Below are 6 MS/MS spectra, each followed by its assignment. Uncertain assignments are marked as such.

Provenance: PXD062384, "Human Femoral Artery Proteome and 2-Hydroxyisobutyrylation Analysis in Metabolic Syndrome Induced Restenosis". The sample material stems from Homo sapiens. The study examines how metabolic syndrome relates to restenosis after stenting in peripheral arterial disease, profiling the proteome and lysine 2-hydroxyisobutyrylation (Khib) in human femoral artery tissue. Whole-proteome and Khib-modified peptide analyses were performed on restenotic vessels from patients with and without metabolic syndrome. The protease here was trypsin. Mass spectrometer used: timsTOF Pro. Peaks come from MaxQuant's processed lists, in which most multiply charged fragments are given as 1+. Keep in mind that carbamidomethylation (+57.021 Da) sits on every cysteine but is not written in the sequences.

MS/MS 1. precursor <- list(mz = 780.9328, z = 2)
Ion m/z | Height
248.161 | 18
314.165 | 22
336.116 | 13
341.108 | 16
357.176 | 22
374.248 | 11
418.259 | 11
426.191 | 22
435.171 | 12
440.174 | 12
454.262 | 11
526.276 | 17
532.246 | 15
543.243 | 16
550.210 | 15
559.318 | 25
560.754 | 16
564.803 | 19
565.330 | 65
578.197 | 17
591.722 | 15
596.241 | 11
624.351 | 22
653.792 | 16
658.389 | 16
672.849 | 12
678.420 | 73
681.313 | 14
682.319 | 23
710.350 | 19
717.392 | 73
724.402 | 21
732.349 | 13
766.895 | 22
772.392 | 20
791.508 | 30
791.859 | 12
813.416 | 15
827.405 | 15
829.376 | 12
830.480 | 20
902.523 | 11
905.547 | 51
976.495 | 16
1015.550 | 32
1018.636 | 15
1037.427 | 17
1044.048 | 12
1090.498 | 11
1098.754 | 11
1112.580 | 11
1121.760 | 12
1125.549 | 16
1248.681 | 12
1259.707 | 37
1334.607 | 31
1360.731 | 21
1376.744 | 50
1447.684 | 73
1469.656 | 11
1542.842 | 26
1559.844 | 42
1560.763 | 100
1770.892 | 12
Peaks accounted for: y2 = 248.161, y4 = 418.259, y5 = 565.330, y6 = 678.420, y7 = 791.508, y8 = 905.547, y9 = 1018.636, y11^2 = 624.351, y12 = 1376.744, y13^2 = 724.402, b3 = 314.165, b5 = 543.243
Matches:
1. LAENN[Deamidated]INLIFAVTK | 50%
2. LAEN[Deamidated]NINLIFAVTK | 45%
The doubt is over which residue is modified.

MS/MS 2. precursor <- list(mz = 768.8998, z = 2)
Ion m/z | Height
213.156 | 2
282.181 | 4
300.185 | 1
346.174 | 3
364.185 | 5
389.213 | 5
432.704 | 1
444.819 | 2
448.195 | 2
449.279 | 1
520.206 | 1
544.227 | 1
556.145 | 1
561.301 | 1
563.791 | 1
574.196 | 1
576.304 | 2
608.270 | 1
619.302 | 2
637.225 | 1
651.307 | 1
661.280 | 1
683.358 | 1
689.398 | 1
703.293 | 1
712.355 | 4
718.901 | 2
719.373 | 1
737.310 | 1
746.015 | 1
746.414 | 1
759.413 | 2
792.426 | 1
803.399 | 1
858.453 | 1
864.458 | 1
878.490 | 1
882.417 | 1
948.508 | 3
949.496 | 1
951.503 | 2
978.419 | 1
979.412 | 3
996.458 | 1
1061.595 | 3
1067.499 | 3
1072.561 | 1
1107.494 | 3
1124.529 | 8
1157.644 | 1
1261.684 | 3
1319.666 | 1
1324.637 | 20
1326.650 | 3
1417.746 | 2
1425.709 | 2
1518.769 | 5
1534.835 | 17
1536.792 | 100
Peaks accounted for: y4 = 389.213, y9 = 996.458, y10 = 1067.499, y11 = 1124.529, y12^2 = 619.302, y13 = 1324.637, y14^2 = 712.355, b2 = 213.156, y11-NH3 = 1107.494, b3-H2O = 282.181, b8-H2O = 803.399, parent = 1536.792
Matches:
1. LVSIGAEEIVDGNAK and a sodium ion in place of a proton (+21.982 Da), position not fixed by the fragments | 90%

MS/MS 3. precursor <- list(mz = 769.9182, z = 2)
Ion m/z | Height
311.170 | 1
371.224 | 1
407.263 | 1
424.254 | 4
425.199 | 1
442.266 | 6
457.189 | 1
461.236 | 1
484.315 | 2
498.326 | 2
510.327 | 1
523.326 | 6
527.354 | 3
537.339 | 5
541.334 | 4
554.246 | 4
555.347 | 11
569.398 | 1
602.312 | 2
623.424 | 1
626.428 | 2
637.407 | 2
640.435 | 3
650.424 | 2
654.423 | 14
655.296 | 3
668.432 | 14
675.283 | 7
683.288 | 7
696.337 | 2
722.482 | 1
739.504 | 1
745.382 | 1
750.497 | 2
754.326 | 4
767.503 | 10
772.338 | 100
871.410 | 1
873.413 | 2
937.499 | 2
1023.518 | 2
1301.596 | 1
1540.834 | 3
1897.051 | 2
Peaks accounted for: y6 = 675.283, y7 = 772.338, y8 = 871.410, b4 = 371.224, b5 = 442.266, b6 = 555.347, b7 = 668.432, b8 = 767.503, y7-H2O = 754.326, b5-H2O = 424.254, b6-H2O = 537.339, b7-H2O = 650.424, a6 = 527.354, a7 = 640.435, a8 = 739.504, internal LVPP = 407.263, internal PETE = 457.189, internal PPETE = 554.246, internal PPETEE = 683.288
Matches:
1. GIISALLVPPETEEA | 90%

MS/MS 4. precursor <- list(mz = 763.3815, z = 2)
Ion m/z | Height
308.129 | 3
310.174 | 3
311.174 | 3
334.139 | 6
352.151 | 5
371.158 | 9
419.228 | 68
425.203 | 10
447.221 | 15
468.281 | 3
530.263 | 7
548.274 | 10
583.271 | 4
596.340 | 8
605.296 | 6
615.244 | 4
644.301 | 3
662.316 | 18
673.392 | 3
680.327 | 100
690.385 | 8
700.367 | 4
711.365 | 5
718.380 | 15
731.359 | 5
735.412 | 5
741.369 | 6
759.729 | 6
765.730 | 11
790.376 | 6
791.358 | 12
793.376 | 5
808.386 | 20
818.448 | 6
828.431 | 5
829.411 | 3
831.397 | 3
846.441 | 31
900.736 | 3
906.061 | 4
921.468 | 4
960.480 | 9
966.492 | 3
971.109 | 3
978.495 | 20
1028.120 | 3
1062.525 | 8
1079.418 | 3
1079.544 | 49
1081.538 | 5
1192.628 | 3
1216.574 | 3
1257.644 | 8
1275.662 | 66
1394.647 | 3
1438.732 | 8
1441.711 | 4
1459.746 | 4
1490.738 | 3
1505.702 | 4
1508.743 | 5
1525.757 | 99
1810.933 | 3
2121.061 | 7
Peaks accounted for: y2 = 310.174, y3 = 425.203, y5 = 583.271, y6 = 680.327, y7 = 808.386, y8 = 921.468, y9 = 978.495, y10 = 1079.544, y11 = 1192.628, y12 = 1275.662, y13 = 1438.732, b3 = 334.139, b4 = 447.221, b5 = 548.274, b6 = 605.296, b7 = 718.380, b8 = 846.441, b12 = 1216.574, y6-H2O = 662.316, y7-H2O = 790.376, y7-NH3 = 791.358, y9-H2O = 960.480, y10-NH3 = 1062.525, y12-H2O = 1257.644, y13-NH3^2 = 711.365, b5-H2O = 530.263, b7-H2O = 700.367, b8-H2O = 828.431, b8-NH3 = 829.411, a4 = 419.228, a7 = 690.385, a8 = 818.448, parent = 1525.757, internal PGTD = 371.158
Matches:
1. SYT[Dehydrated]ITGLQPGTDYK | 85%

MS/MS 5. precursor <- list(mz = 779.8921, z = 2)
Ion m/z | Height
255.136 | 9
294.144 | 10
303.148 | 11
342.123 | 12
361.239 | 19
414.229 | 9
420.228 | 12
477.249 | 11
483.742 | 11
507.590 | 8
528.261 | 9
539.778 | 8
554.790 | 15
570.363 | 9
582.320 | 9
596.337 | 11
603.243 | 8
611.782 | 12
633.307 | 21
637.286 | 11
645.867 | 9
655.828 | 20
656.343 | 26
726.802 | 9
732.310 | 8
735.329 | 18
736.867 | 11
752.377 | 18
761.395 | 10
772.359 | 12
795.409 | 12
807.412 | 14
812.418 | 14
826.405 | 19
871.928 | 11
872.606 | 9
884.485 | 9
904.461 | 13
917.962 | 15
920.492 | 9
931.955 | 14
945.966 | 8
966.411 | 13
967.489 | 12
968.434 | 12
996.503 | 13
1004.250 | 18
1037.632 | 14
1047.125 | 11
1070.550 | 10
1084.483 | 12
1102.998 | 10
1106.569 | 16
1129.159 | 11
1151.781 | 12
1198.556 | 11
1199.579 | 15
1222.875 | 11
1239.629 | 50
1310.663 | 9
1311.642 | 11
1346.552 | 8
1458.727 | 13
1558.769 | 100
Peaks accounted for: y3 = 361.239, y11 = 1239.629, y12 = 1310.663, y12^2 = 655.828, b9 = 968.434, b11 = 1198.556, b12 = 1311.642
Matches:
1. TFAPEEISAMVLTK + a sodium ion in place of a proton (+21.982 Da) (site open) | 40%

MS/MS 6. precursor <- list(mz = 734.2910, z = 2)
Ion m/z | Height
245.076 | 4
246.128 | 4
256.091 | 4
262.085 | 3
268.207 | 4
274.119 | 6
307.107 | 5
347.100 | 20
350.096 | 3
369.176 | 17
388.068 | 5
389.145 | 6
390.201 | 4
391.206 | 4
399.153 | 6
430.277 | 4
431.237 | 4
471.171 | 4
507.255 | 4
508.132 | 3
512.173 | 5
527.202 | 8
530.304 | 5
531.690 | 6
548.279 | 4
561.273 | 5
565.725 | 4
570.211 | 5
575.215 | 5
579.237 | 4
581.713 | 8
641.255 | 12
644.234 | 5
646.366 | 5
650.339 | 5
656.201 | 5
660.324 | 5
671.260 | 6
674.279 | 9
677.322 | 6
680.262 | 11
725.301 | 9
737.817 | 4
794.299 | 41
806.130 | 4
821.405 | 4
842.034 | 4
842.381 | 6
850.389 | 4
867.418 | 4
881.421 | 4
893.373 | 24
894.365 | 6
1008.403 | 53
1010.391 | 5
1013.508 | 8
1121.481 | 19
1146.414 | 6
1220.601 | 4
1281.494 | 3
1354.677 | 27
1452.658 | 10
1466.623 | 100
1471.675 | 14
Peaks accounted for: y3 = 390.201, y6 = 794.299, y7 = 893.373, y8 = 1008.403, y9 = 1121.481, y10 = 1281.494, y10^2 = 641.255, b3 = 347.100, b5 = 575.215, b6 = 674.279, y6-NH3^2 = 389.145
Matches:
1. GECIDVDECEKN | 99%